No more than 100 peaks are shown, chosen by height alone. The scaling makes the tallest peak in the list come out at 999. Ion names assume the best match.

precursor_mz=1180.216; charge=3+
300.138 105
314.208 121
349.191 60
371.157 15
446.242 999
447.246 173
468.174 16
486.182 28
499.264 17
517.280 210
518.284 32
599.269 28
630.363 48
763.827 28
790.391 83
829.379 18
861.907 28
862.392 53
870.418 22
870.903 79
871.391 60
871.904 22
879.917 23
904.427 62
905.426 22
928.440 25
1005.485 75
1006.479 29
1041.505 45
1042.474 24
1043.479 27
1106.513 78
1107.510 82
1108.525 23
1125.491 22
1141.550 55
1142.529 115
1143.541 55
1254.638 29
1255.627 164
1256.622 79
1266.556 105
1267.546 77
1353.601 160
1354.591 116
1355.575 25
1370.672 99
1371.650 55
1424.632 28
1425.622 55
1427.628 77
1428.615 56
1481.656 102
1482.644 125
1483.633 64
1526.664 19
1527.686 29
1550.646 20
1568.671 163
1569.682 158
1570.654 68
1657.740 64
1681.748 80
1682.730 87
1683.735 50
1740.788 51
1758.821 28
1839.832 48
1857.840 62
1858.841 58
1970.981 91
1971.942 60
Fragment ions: y3 = 349.191 | y4 = 446.242 | y5 = 517.280 | y6 = 630.363 | y7 = 790.391 | y8 = 904.427 | y9 = 1005.485 | y10 = 1106.513 | y11 = 1266.556 | y12 = 1353.601 | y13 = 1424.632 | y14 = 1481.656 | y15 = 1568.671 | y16 = 1681.748 | b3 = 314.208 | b8 = 928.440 | b9 = 1043.479 | b10 = 1142.529 | b11 = 1255.627 | b12 = 1370.672 | b15 = 1657.740 | b15 2+ = 829.379 | b16 = 1758.821 | b16 2+ = 879.917 | b18 = 1970.981 | y15-H2O = 1550.646 | b16-H2O = 1740.788 | b16-H2O 2+ = 870.903 | b16-NH3 2+ = 871.391 | int(APM) = 300.138 | y4 isotope = 447.246 | y5 isotope = 518.284 | y8 isotope = 905.426 | y10 isotope = 1107.510 | b10 isotope = 1143.541 | b11 isotope = 1256.622 | y15 isotope = 1569.682
Best candidate: TIVFN[+0.9840]TNHDVLDGTETVISGASC[+57.0215]TTNC[+57.0215]LAPMAK - 50%; TIVFNTN[+0.9840]HDVLDGTETVISGASC[+57.0215]TTNC[+57.0215]LAPMAK - 45%
Protein match: Glyceraldehyde-3-phosphate dehydrogenase (gapC, Q8DVV3)
Residues: 131-163
Observed mass: 3537.626 Da

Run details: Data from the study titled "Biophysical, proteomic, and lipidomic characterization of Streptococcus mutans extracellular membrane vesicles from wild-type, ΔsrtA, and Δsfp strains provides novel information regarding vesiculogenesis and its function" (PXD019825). This one is from Streptococcus mutans serotype C. Conditions of this sample: material: cytoplasmic membrane; medium: Terleckyj defined medium; genotype: srtA deletion. Cleaved with trypsin. Measurements were performed with Q Exactive HF as the instrument.